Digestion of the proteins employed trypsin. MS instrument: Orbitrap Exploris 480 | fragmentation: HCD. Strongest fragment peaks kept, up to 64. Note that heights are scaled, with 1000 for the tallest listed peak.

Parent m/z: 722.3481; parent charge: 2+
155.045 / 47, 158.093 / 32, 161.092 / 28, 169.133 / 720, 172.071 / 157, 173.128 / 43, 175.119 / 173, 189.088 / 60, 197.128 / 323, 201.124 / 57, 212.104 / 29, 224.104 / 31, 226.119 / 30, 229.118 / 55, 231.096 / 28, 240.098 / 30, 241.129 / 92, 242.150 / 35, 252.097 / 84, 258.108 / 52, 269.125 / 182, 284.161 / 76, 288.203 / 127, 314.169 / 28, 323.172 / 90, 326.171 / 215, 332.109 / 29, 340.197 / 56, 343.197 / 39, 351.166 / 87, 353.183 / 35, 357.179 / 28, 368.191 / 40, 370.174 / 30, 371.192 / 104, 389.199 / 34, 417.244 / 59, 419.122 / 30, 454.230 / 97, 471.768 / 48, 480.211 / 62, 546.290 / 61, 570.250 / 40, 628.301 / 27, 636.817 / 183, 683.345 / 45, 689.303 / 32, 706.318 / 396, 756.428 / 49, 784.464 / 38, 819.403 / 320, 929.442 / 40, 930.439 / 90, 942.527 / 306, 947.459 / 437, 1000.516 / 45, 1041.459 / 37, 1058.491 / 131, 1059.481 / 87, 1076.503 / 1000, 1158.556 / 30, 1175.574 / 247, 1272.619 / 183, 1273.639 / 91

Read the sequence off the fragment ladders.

At charge 2+, a precursor m/z of 722.3481 gives a neutral mass of 1442.682 Da.

Take water plus a proton (19.018) as the start and read the y series from the C-terminus:
y1 175.119: +156.101 = R
y2 288.203: +113.084 = L/I
y3 417.244: +129.041 = E
y4 546.290: +129.046 = E
y5 706.318: +160.028 = C(+57.02)
y6 819.403: +113.085 = L/I
y7 947.459: +128.056 = Q
y8 1076.503: +129.044 = E
y9 1175.574: +99.071 = V
y10 1272.619: +97.045 = P
Taking the last y ion from MH+ leaves 171.07 = a gap that could be G + N

b ladder, read from the N-terminal end, beginning with a proton (1.007):
b2 172.071: +171.064 = a gap that could be G + N
b3 269.125: +97.054 = P
b4 368.191: +99.066 = V

That gives [171.064]PVEQLC(cam)EELR; these steps do not settle the rest. Each L may be isoleucine.

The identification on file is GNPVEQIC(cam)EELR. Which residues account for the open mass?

171.064 = GN (calculated 171.064)
Whole peptide: calculated 1442.682 Da, measured 1442.682.

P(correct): 99%
Fragment assignments:
  175.12 y1+
  288.20 y2+
  417.24 y3+
  546.29 y4+
  706.32 y5+
  819.40 y6+
  947.46 y7+
  1076.50 y8+
  1175.57 y9+
  1272.62 y10+
  636.82 y10++
  172.07 b2+
  269.13 b3+
  368.19 b4+
  158.09 y1-NH3+
  929.44 y7-H2O+
  930.44 y7-NH3+
  1058.49 y8-H2O+
  1059.48 y8-NH3+
  1158.56 y9-NH3+
  628.30 y10-NH3++
  155.05 b2-NH3+
  252.10 b3-NH3+
  351.17 b4-NH3+
  480.21 b5-NH3+
  241.13 a3+
  340.20 a4+
  169.13 int. PV-CO
  197.13 int. PV
  201.12 int. VE-CO
  212.10 int. NP
  229.12 int. VE
  240.10 int. EQ-H2O
  242.15 int. QI
  258.11 int. EQ
  326.17 int. PVE
  353.18 int. EQI-H2O
  357.18 int. VEQ
  371.19 int. EQI
  419.12 int. C(cam)EE
  454.23 int. PVEQ